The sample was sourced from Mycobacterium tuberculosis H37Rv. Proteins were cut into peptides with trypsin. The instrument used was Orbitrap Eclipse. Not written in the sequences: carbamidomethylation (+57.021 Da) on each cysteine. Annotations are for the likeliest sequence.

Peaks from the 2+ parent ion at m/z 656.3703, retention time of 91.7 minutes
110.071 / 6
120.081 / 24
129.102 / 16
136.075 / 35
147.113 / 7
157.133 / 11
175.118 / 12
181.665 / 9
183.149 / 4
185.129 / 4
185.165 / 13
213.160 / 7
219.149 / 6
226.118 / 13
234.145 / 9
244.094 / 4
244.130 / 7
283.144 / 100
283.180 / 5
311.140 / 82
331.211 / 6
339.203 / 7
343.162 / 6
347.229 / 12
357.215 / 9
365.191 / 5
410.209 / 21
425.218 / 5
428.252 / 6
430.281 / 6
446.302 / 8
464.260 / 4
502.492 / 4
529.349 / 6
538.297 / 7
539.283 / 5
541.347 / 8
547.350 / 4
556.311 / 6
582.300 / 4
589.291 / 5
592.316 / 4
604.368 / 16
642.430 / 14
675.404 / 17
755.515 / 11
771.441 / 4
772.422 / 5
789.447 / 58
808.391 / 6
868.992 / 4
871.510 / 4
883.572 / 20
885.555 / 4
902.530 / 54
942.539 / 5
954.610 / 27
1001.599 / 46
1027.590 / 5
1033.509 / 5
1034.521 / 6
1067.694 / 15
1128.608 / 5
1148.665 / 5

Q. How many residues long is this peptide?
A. 12 amino acid residues.

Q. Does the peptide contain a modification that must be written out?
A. Negative.

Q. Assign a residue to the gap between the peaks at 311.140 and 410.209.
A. The distance between the peaks is 99.069, which fits the residue mass of valine (V), 99.068.

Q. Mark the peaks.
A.
mz,ion
147.113,y1
234.145,y2
347.229,y3
446.302,y4
547.350,y5
604.368,y6
675.404,y7
789.447,y8
902.530,y9
1001.599,y10
1148.665,y11
311.140,b2
410.209,b3
129.102,y1-H2O
771.441,y8-H2O
772.422,y8-NH3
283.144,a2
185.165,internal VI-CO
213.160,internal VI
120.081,immonium F
136.075,immonium Y

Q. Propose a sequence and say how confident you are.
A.
  YFVINAGTVLSK | very high

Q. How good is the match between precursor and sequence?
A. The m/z calculates to 656.3690, so the error is +2.0 ppm.

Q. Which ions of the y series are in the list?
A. y1, y2, y3, y4, y5, y6, y7, y8, y9, y10 and y11.

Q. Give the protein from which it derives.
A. Possible two component system response transcriptional positive regulator PhoP (phoP, P71814), residues 184 to 195.

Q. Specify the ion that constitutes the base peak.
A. That's a2 at m/z 283.144, in other words the first 2 residues (YF), charge 1+, minus CO.